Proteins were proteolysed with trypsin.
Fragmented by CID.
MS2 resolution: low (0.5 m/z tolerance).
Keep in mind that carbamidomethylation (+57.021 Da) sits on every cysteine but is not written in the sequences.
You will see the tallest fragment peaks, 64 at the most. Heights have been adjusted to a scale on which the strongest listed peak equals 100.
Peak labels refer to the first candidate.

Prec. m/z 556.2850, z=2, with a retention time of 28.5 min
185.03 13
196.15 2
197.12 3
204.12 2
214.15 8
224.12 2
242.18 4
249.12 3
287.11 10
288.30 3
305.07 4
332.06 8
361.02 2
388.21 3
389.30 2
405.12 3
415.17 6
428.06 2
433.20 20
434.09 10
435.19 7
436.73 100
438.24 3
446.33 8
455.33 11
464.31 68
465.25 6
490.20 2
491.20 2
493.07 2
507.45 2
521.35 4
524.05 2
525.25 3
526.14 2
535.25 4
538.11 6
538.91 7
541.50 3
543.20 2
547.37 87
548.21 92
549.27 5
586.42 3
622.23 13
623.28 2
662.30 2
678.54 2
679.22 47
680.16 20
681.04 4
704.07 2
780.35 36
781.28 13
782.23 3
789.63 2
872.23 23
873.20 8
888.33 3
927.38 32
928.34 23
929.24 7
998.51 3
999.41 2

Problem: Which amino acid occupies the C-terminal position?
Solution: Lysine [K].

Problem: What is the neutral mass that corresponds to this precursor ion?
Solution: 1110.555 Da [(m/z − 1.00728) × 2].

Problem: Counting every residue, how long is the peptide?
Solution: Number of residues: 11.

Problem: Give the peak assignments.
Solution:
204.12 → y(2)
305.07 → y(3)
535.25 → y(5)
622.23 → y(6)
679.22 → y(7)
780.35 → y(8)
927.38 → y(9)
464.31 → y(9)(2+)
998.51 → y(10)
185.03 → b(2)
332.06 → b(3)
433.20 → b(4)
490.20 → b(5)
287.11 → y(3)-H2O
662.30 → y(7)-NH3
455.33 → y(9)-H2O(2+)
415.17 → b(4)-H2O
405.12 → a(4)
547.37 → p-H2O(2+)
548.21 → p-NH3(2+)
623.28 → y(6)+i
680.16 → y(7)+i
781.28 → y(8)+i
928.34 → y(9)+i
999.41 → y(10)+i

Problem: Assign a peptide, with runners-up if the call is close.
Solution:
* LAFTGSTETGK - fairly high, 85%
* IAFTGSTETGK - very low, 15%
These differ only by I and L, which have the same mass.

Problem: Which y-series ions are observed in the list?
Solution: y2, y3, y5, y6, y7, y8, y9 and y10.

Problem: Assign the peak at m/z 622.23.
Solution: The ion observed at m/z 622.23 is y(6). It represents the last 6 residues (STETGK), charge 1+.

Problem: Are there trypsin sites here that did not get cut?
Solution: None.

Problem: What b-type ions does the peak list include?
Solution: b2, b3, b4 and b5.